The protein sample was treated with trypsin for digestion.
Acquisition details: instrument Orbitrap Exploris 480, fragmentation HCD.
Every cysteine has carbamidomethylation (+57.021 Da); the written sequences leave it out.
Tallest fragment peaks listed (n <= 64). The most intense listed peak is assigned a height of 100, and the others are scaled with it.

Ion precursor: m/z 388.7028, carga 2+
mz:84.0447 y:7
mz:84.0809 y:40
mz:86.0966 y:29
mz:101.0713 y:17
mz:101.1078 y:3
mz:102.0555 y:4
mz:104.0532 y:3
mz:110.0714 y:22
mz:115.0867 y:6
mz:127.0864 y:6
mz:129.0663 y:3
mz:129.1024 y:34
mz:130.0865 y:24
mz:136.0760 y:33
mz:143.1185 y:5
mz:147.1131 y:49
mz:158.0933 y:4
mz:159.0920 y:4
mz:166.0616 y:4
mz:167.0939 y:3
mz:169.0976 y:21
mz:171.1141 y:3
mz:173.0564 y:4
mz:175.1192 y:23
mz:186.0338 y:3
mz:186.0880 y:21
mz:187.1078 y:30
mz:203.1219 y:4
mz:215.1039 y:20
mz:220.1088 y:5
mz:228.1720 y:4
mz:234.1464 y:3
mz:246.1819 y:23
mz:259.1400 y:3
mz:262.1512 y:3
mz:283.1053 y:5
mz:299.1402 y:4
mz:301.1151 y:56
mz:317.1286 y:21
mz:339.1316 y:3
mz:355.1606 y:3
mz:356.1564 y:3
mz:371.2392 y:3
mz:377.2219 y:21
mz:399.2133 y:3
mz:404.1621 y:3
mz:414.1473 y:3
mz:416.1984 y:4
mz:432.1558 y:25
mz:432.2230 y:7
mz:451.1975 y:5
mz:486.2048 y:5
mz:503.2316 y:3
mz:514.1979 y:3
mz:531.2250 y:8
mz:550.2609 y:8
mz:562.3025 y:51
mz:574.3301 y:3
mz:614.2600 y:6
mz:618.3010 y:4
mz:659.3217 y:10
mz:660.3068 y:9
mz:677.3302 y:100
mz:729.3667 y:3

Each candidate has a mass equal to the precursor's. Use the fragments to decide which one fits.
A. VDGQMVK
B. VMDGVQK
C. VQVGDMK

The answer is VDGQMVK, option A. The matched b and y ions number 7 for A, 2 for B and 2 for C.

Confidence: almost certain
Fragment ions: 147.1131 y1 +K, 246.1819 y2 +V, 377.2219 y3 +M, 562.3025 y5 +GQ, 677.3302 y6 +D, 215.1039 b2 +VD, 531.2250 b5 +GQM, 129.1024 y1-H2O, 130.0865 y1-NH3, 228.1720 y2-H2O, 659.3217 y6-H2O, 660.3068 y6-NH3, 514.1979 b5-NH3, 187.1078 a2, 503.2316 a5, 158.0933 internal-GQ-CO, 173.0564 internal-DG, 186.0880 internal-GQ, 301.1151 internal-DGQ, 317.1286 internal-GQM, 416.1984 internal-GQMV, 432.1558 internal-DGQM, 84.0447 Q-NH3 immonium, 84.0809 K-NH3 immonium, 101.0713 Q immonium, 101.1078 K immonium, 104.0532 M immonium